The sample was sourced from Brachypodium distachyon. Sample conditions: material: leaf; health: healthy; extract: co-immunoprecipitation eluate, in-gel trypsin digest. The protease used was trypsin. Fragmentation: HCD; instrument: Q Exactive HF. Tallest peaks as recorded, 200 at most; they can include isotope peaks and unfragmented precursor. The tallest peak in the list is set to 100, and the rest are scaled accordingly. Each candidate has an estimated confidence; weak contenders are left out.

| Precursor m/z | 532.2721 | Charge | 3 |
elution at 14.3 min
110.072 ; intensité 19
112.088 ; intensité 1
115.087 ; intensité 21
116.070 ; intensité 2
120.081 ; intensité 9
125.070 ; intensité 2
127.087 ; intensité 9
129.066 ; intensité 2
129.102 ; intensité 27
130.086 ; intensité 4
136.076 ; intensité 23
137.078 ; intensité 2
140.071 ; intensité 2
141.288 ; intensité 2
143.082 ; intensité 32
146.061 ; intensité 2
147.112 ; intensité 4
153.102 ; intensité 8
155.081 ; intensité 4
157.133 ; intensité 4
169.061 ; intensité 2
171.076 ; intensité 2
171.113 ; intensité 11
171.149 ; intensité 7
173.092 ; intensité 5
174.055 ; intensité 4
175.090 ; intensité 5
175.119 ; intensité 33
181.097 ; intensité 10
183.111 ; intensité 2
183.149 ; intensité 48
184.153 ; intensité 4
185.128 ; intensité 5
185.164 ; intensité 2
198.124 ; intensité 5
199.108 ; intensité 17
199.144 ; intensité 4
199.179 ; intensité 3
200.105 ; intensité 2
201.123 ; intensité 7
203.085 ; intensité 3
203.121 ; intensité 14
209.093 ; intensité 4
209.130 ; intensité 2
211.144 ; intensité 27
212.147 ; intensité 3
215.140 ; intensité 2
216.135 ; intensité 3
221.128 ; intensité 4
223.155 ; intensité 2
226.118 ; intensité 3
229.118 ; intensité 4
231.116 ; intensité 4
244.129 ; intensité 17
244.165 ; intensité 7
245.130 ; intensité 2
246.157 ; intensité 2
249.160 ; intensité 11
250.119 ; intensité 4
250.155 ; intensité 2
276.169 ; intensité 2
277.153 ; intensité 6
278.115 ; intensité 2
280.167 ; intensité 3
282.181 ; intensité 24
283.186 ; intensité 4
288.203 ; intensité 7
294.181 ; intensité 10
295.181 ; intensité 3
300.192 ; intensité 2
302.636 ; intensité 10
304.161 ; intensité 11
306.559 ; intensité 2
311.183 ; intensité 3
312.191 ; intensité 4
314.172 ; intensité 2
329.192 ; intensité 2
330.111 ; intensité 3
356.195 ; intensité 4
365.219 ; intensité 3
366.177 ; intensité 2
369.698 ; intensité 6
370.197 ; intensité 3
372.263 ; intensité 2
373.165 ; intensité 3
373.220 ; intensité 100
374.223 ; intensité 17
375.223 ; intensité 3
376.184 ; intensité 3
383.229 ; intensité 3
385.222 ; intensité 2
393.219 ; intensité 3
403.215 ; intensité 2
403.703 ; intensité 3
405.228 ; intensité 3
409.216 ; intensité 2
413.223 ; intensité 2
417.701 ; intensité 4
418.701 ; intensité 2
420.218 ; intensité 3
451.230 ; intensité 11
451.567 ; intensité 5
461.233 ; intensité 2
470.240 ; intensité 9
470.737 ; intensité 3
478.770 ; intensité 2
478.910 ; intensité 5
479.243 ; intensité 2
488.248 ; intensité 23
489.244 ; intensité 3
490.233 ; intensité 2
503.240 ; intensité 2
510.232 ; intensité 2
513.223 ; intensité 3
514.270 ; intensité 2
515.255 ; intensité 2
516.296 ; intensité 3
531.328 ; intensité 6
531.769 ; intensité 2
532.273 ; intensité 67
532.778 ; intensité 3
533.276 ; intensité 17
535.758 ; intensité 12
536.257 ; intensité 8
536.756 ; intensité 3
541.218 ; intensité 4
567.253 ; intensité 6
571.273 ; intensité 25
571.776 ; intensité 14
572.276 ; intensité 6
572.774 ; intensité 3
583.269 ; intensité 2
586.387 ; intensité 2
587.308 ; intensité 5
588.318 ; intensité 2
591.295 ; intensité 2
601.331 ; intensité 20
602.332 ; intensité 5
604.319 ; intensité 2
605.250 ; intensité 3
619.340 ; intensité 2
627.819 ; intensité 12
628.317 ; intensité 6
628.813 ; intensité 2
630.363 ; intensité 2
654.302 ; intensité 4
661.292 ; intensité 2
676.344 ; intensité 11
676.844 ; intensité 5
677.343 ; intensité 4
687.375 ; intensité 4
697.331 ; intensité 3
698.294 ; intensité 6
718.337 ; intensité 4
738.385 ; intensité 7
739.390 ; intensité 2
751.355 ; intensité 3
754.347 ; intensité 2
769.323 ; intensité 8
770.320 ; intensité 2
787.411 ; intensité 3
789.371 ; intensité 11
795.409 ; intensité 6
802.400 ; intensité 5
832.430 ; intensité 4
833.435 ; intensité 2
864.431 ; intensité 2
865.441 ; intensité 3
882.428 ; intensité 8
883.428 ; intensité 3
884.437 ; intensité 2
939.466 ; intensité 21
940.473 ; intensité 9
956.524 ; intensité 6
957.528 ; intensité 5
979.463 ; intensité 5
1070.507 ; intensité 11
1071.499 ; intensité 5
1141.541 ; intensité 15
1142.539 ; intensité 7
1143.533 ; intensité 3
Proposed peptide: AATPLAMGSGHIDPTR
Confidence in the match: very high, 99%
Modified residues: none
Formula: C67H111N21O22S
Calculated mass: 1593.7933 Da
Error: +0.7 ppm
Explained intensity: 64%
Bonds covered: 13 of 15
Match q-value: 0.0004
Observed mass: 1593.794 Da
Interpreted peaks:
110.072	imm(H)
112.088	imm(R-NH3)
115.087	a(2)
125.070	b(2)-H2O
143.082	b(2)
155.081	AT-H2O internal
157.133	LA-CO internal
171.113	TP-CO internal
173.092	AT internal
175.090	AM-CO internal
175.119	y(1)
181.097	TP-H2O internal
183.149	PL-CO internal
184.153	PL-CO internal iso1
185.128	LA internal
199.108	TP internal
201.123	ID-CO internal
203.085	AM internal
211.144	PL internal
212.147	PL internal iso1
216.135	a(3)
226.118	b(3)-H2O
229.118	ID internal
244.129	b(3)
245.130	b(3) iso1
276.169	y(2)
282.181	PLA internal
283.186	PLA internal iso1
294.181	TPL-H2O internal
295.181	TPL-H2O internal iso1
312.191	TPL internal
356.195	y(3)-NH3
366.177	HID internal
369.698	y(6)²⁺
370.197	y(6)²⁺ iso1
373.220	y(3)
374.223	y(3) iso1
383.229	ATPL internal
413.223	PLAM internal
451.230	y(13)³⁺
451.567	y(13)³⁺ iso1
461.233	y(9)-H2O²⁺
470.240	y(9)²⁺
470.737	y(9)²⁺ iso1
488.248	y(4)
532.273	precursor³⁺
535.758	y(10)²⁺
536.257	y(10)²⁺ iso1
536.756	y(10)²⁺ iso2
571.273	y(11)²⁺
571.776	y(11)²⁺ iso1
572.276	y(11)²⁺ iso2
572.774	y(11)²⁺ iso3
601.331	y(5)
602.332	y(5) iso1
627.819	y(12)²⁺
628.317	y(12)²⁺ iso1
628.813	y(12)²⁺ iso2
676.344	y(13)²⁺
676.844	y(13)²⁺ iso1
677.343	y(13)²⁺ iso2
738.385	y(6)
739.390	y(6) iso1
795.409	y(7)
864.431	y(8)-H2O
939.466	y(9)
940.473	y(9) iso1
1070.507	y(10)
1141.541	y(11)
1142.539	y(11) iso1
1143.533	y(11) iso2